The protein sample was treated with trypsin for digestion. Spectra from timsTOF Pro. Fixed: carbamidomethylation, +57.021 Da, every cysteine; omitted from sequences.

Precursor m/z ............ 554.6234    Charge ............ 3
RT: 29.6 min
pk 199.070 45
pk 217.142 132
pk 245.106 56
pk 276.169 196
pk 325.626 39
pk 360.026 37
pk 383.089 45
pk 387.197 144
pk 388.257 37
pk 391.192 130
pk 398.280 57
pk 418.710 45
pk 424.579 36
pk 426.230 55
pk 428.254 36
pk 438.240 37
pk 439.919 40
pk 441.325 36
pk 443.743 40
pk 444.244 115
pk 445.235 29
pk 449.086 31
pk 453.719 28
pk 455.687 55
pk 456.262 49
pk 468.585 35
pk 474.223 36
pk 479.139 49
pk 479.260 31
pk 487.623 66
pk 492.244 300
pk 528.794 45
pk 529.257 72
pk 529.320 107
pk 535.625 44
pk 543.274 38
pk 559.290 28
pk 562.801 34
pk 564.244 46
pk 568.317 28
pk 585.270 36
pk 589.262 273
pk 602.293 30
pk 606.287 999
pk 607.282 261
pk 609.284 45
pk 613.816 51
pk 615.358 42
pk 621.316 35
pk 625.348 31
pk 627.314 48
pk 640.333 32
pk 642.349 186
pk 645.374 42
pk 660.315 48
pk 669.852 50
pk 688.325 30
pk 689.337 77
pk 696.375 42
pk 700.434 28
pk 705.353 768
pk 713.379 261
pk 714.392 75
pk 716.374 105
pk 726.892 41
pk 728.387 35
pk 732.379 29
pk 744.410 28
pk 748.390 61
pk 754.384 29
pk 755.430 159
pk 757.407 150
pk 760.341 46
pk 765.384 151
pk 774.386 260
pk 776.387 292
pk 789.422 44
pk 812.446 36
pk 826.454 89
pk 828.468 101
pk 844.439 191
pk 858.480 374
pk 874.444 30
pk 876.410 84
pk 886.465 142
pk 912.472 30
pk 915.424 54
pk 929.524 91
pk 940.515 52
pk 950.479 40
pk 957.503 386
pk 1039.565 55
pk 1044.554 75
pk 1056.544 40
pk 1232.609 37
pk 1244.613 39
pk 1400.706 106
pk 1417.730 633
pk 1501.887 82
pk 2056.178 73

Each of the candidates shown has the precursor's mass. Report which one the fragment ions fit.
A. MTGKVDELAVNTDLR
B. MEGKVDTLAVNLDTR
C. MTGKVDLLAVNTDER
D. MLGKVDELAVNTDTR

Choose D, MLGKVDELAVNTDTR. Matched ions (b and y): 2 for A, 6 for B, 2 for C and 16 for D.

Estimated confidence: 99%
Ions assigned: 276.17 (y2) | 387.20 (b7(2+)) | 391.19 (y3) | 443.74 (b8(2+)) | 445.24 (y8(2+)) | 474.22 (y4-18) | 479.26 (b9(2+)) | 492.24 (y4) | 528.79 (b10(2+)) | 529.32 (b5) | 589.26 (y5-17) | 606.29 (y5) | 627.31 (b6-17) | 688.33 (y6-17) | 705.35 (y6) | 757.41 (y14-17(2+)) | 776.39 (y7) | 858.48 (a8) | 886.47 (b8) | 957.50 (b9) | 1039.57 (b10-17) | 1232.61 (y11) | 1400.71 (y13-17) | 1417.73 (y13)